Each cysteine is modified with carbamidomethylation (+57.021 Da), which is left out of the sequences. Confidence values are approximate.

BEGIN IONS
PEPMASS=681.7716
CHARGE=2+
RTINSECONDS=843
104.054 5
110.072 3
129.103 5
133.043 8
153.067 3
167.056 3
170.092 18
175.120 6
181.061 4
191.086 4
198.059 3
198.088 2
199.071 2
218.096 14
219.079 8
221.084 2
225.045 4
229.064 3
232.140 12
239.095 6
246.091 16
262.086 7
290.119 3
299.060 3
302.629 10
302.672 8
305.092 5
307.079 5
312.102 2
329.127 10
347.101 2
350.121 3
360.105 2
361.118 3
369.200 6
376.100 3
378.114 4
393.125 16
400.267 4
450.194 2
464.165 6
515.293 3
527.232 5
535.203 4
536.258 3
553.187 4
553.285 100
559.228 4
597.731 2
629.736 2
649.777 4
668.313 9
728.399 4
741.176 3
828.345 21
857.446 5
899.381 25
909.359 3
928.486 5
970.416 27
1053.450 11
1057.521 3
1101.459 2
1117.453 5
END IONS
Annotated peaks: 553.285 -> y5, 970.416 -> y9, 899.381 -> y8, 828.345 -> y7, 246.091 -> b2, 393.125 -> b3, 218.096 -> a2, 232.140 -> y2, 1053.450 -> y10-64, 329.127 -> b3-64, 668.313 -> y6, 133.043 -> imm(C(cam)), 219.079 -> int M[Oxidation]A, 175.120 -> y1, 464.165 -> b4, 369.200 -> y3, 527.232 -> y10-64(2+), 1117.453 -> y10, 104.054 -> imm(M), 559.228 -> y10(2+), 535.203 -> b5, 649.777 -> prec-64(2+), 191.086 -> int M[Oxidation]A-28, 229.064 -> b2-17, 536.258 -> y5-17, 110.072 -> imm(H), 290.119 -> int M[Oxidation]AA, 350.121 -> int MM[Oxidation]A, 376.100 -> b3-17, 347.101 -> int ACD, 450.194 -> y8(2+)
First choice: NMM[Oxidation]AACDPSHGR
Certainty: very high
Molecular formula: C51H83N19O19S3
Precursor error: +0.9 ppm
Bond coverage: 9 of 11
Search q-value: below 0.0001
Species: Echinococcus multilocularis
Order not fixed by the main ion series: N1-M2, P8-S9

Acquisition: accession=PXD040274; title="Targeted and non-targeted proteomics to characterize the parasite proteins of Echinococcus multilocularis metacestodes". Material from Echinococcus multilocularis was analysed. Recorded for this sample: material: metacestode vesicle tissue; method: nanoLC C18, Q Exactive, data-dependent label-free. Protein digestion was performed with trypsin. Spectra were acquired by HCD fragmentation.